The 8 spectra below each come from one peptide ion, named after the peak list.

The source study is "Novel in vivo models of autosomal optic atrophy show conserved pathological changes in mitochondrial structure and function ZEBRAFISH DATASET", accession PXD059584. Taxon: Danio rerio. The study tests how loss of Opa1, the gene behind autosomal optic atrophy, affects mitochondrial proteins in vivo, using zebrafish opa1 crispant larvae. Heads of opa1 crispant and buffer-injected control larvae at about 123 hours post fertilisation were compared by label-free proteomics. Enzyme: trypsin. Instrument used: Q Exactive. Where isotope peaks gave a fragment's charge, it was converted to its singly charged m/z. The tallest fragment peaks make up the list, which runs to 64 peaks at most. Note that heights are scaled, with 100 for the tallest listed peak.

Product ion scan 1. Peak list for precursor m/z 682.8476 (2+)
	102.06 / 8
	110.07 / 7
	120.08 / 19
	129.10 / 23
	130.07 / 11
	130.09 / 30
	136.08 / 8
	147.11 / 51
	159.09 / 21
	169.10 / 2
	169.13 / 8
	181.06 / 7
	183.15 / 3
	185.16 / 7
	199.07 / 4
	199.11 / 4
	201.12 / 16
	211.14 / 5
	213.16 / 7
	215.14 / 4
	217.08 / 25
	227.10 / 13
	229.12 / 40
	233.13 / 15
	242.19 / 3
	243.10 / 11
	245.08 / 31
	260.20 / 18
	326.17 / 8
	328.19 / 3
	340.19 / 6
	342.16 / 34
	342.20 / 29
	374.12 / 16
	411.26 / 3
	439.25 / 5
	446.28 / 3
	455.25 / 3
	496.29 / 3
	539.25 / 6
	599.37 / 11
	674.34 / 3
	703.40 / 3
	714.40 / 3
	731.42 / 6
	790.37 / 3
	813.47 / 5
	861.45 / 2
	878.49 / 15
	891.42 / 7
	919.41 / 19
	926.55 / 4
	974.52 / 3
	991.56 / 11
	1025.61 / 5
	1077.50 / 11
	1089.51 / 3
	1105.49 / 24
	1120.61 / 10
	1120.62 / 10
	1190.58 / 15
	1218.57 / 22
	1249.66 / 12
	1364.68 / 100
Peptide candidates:
1) DEELFREWLK | 0.99
PTMs: none
Calculated mass: 1363.6772 Da
Bonds covered: 9 of 9
Species: Danio rerio
Fragment annotation: p+ = 1364.68; y1+ = 147.11; b2+ = 245.08; y1-NH3+ = 130.09; a2+ = 217.08; b8+ = 1105.49; y1-H2O+ = 129.10; b9+ = 1218.57; imm(W) = 159.09; b7+ = 919.41; imm(F) = 120.08; y2+ = 260.20; b3+ = 374.12; y6+ = 878.49; a9+ = 1190.58; y9+ = 1249.66; a8+ = 1077.50; y7+ = 991.56; y8+ = 1120.62; imm(E) = 102.06; a7+ = 891.42; y5+ = 731.42; y5-NH3+ = 714.40; p-NH3++ = 674.34; b6+ = 790.37; y3+ = 446.28; y2-H2O+ = 242.19; y7++ = 496.29

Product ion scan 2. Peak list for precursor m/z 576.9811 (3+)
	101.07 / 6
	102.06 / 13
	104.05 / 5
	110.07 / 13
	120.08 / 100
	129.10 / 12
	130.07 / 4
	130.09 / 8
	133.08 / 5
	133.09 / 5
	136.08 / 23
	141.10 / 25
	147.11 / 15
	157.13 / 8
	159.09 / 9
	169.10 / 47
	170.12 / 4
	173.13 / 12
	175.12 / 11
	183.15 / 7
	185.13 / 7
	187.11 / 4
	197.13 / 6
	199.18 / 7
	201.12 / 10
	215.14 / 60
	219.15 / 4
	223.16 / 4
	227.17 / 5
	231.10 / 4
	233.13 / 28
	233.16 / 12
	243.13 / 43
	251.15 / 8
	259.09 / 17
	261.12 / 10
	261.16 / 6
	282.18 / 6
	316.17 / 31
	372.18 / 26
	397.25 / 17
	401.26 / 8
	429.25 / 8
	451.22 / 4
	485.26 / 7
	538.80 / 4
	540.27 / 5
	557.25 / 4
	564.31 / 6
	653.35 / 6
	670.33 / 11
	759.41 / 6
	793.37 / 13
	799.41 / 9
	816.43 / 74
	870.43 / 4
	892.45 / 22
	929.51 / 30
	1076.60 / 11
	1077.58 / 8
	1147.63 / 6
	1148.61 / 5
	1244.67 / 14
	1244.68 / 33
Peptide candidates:
1) IEELPAFIGSFQHLK | 0.99
PTMs: none
Calculated mass: 1727.9247 Da
Bonds covered: 10 of 14
Species: Danio rerio
Fragment annotation: imm(F) = 120.08; y7+ = 816.43; a2+ = 215.14; int. PA = 169.10; b2+ = 243.13; y11+ = 1244.68; int. PAF = 316.17; y8+ = 929.51; b3+ = 372.18; int. PA-CO = 141.10; y3+ = 397.25; int. EE = 259.09; y1+ = 147.11; imm(E) = 102.06; imm(H) = 110.07; y1-H2O+ = 129.10; int. FI-CO = 233.16; y7-NH3+ = 799.41; int. HL = 251.15; y1-NH3+ = 130.09; int. LPAF = 429.25; b4+ = 485.26; b6+ = 653.35; int. LPA = 282.18; imm(Q) = 101.07; y10+ = 1147.63; int. FI = 261.16; y6+ = 759.41; b5-H2O+ = 564.31; y9++ = 538.80; int. HL-CO = 223.16; int. EE-CO = 231.10

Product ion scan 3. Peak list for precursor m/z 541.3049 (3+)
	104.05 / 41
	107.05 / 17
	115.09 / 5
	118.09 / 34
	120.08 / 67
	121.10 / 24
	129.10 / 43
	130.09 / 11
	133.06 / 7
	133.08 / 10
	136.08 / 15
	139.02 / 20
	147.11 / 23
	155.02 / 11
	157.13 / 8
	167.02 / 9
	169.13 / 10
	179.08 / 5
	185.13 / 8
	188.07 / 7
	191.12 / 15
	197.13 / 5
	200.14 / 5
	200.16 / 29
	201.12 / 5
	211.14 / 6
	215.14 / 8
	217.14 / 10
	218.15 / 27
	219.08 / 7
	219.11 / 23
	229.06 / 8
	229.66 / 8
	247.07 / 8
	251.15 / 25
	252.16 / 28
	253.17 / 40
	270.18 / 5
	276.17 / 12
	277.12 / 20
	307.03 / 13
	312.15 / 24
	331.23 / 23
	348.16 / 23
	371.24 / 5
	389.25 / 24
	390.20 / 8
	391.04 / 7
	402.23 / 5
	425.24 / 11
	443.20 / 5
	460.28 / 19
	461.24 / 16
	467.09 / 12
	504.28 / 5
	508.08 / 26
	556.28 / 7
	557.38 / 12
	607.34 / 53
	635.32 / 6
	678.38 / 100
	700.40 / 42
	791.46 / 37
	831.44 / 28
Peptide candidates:
1) FKLPVDMLAFELAK | 0.99
PTMs: none
Calculated mass: 1620.8949 Da
Bonds covered: 10 of 13
Species: Danio rerio
Fragment annotation: y6+ = 678.38; imm(F) = 120.08; y5+ = 607.34; y1-H2O+ = 129.10; b6+ = 700.40; imm(M) = 104.05; y7+ = 791.46; b7+ = 831.44; y2+ = 218.15; int. PVD = 312.15; b3+ = 389.25; int. AFE = 348.16; int. AF = 219.11; y3+ = 331.23; y1+ = 147.11; int. FE = 277.12; y4+ = 460.28; int. LAFE = 461.24; int. AF-CO = 191.12; b2+ = 276.17; int. LPVD = 425.24; y1-NH3+ = 130.09; int. PV-CO = 169.13; int. LA = 185.13; int. LA-CO = 157.13; int. FEL = 390.20; int. DM = 247.07; int. PVDML = 556.28; int. DM-CO = 219.08; int. LP = 211.14; y2-H2O+ = 200.14; y2-NH3+ = 201.12; b3-H2O+ = 371.24; int. PV = 197.13

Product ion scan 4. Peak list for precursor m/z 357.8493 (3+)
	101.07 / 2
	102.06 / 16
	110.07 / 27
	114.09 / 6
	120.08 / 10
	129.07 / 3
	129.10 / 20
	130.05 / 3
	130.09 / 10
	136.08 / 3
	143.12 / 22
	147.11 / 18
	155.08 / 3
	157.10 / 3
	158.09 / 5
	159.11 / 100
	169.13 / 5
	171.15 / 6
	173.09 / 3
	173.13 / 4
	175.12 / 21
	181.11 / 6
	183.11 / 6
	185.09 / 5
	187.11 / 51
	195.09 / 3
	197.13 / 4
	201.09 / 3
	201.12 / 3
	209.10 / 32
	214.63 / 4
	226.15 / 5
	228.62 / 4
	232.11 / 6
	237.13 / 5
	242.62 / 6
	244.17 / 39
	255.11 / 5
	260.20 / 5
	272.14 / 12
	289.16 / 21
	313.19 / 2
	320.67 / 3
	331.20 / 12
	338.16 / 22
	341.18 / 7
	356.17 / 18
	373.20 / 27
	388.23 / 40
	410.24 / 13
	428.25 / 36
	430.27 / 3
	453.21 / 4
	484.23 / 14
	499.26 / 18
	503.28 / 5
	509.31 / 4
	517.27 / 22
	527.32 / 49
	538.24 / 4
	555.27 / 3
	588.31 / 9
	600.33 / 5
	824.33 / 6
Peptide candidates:
1) HAFQAEVNR | 0.99
PTMs: none
Calculated mass: 1070.5257 Da
Bonds covered: 7 of 8
Species: Danio rerio
Fragment annotation: y3+ = 388.23; b2+ = 209.10; imm(H) = 110.07; b3-H2O+ = 338.16; y4+ = 517.27; y1+ = 175.12; y2+ = 289.16; y4-H2O+ = 499.26; b3+ = 356.17; imm(E) = 102.06; b4+ = 484.23; y2-NH3+ = 272.14; imm(F) = 120.08; y5+ = 588.31; a2+ = 181.11; b4++ = 242.62; y1-NH3+ = 158.09; b5-NH3+ = 538.24; b5+ = 555.27; imm(Q) = 101.07

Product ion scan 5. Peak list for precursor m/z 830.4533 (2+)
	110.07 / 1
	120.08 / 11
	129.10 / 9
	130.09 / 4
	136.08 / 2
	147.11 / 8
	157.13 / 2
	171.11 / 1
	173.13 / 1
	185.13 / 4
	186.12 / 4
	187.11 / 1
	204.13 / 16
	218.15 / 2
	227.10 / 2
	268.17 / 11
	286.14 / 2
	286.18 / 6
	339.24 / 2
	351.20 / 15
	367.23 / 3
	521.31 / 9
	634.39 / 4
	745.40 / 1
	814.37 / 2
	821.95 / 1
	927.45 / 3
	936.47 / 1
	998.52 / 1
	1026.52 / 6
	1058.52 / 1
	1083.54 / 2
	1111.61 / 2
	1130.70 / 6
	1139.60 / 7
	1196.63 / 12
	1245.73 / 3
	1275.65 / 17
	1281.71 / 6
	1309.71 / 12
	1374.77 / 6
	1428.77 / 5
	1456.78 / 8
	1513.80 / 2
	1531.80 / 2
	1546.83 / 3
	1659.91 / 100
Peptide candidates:
1) IGDEDAGRIVIGLFGK | 0.99
PTMs: none
Calculated mass: 1658.8992 Da
Bonds covered: 13 of 15
Species: Danio rerio
Fragment annotation: p+ = 1659.91; y2+ = 204.13; y3+ = 351.20; b12+ = 1196.63; b13+ = 1309.71; imm(F) = 120.08; y1-H2O+ = 129.10; y5+ = 521.31; b14+ = 1456.78; y1+ = 147.11; b11+ = 1139.60; b10+ = 1026.52; a13+ = 1281.71; y11+ = 1130.70; y13+ = 1374.77; y1-NH3+ = 130.09; y2-H2O+ = 186.12; y6+ = 634.39; b9+ = 927.45; y12+ = 1245.73; y15+ = 1546.83; b8+ = 814.37; a11+ = 1111.61; b15+ = 1513.80; b3+ = 286.14; b2+ = 171.11; y2-NH3+ = 187.11; y14++ = 745.40

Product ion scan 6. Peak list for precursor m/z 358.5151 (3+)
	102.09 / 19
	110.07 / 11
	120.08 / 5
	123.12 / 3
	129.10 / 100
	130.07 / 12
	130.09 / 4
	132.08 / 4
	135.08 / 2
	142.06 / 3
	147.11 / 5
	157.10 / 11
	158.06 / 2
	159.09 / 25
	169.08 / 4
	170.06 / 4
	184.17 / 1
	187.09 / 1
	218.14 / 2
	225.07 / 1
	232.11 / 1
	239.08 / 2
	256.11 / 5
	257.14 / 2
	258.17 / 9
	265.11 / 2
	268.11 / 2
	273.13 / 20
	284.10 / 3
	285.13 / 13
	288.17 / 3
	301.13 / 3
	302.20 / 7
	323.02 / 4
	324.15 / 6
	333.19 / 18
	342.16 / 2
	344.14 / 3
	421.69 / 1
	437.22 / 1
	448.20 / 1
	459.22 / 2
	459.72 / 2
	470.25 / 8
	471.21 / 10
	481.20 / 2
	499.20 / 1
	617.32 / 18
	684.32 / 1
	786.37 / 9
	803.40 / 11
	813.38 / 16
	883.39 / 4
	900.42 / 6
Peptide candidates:
1) GVNWFHWK | 0.99
PTMs: none
Calculated mass: 1072.5243 Da
Bonds covered: 6 of 7
Species: Danio rerio
Fragment annotation: a2+ = 129.10; imm(W) = 159.09; int. NW-CO = 273.13; y2+ = 333.19; y4+ = 617.32; int. FH = 285.13; y5+ = 803.40; imm(H) = 110.07; b2+ = 157.10; int. WFH = 471.21; y5-NH3+ = 786.37; y3+ = 470.25; y6-NH3+ = 900.42; int. HW = 324.15; y1+ = 147.11; imm(F) = 120.08; y1-NH3+ = 130.09; int. NW = 301.13; int. FH-CO = 257.14; y6++ = 459.22; int. NWF = 448.20

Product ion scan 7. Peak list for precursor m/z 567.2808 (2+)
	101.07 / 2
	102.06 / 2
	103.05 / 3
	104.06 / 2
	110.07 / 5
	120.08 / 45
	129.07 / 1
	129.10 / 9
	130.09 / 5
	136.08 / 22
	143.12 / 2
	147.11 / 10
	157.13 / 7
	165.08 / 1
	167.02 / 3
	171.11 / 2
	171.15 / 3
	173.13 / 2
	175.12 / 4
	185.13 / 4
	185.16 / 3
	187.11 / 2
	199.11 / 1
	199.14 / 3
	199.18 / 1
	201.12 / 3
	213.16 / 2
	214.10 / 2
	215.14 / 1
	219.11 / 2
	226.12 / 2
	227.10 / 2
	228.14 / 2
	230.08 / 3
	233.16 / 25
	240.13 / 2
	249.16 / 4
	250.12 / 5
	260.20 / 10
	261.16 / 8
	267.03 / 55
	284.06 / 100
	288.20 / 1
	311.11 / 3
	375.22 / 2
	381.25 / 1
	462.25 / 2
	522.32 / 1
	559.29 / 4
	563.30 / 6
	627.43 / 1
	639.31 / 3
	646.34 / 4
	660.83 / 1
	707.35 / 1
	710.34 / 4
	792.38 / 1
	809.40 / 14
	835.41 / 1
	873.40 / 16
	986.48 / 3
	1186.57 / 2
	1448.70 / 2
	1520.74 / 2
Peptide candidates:
1) FLYM(ox)TSDLK | 0.99
PTMs: oxidation on M4
Calculated mass: 1132.5474 Da
Bonds covered: 8 of 8
Species: Danio rerio
Fragment annotation: imm(F) = 120.08; a2+ = 233.16; imm(Y) = 136.08; y7+ = 873.40; y7-CH4SO+ = 809.40; y2+ = 260.20; y1+ = 147.11; y1-H2O+ = 129.10; b2+ = 261.16; y5+ = 563.30; y1-NH3+ = 130.09; y6+ = 710.34; y6-CH4SO+ = 646.34; y8+ = 986.48; y4+ = 462.25; y3+ = 375.22

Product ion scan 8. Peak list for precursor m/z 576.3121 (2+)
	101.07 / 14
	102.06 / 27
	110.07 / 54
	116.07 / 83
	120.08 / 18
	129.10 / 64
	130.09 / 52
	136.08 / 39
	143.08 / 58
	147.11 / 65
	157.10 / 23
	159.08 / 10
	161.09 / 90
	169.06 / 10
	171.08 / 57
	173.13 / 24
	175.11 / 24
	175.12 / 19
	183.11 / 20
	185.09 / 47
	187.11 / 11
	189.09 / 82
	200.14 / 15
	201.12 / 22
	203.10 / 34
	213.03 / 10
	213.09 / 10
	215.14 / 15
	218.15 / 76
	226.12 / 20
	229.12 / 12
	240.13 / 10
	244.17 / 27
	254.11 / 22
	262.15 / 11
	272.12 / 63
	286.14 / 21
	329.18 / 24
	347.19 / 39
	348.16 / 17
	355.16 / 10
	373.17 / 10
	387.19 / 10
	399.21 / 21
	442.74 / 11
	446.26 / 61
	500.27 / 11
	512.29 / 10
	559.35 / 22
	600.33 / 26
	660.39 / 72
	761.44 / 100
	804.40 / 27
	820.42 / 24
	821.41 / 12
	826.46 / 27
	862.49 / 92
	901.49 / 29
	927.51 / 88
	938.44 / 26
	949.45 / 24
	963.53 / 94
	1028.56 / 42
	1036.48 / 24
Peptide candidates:
1) STTTTTIVEAK | 0.99
PTMs: none
Calculated mass: 1150.6081 Da
Bonds covered: 9 of 10
Species: Danio rerio
Fragment annotation: y7+ = 761.44; y9+ = 963.53; y8+ = 862.49; a2+ = 161.09; b2+ = 189.09; y2+ = 218.15; y6+ = 660.39; y1+ = 147.11; y1-H2O+ = 129.10; b3-H2O+ = 272.12; y4+ = 446.26; b2-H2O+ = 171.08; y1-NH3+ = 130.09; int. TT-H2O = 185.09; y3+ = 347.19; int. TT = 203.10; imm(E) = 102.06; y3-H2O+ = 329.18; int. TT-CO = 175.11; y5+ = 559.35; y2-NH3+ = 201.12; y2-H2O+ = 200.14; int. TI = 215.14; int. VE = 229.12; b4-H2O+ = 373.17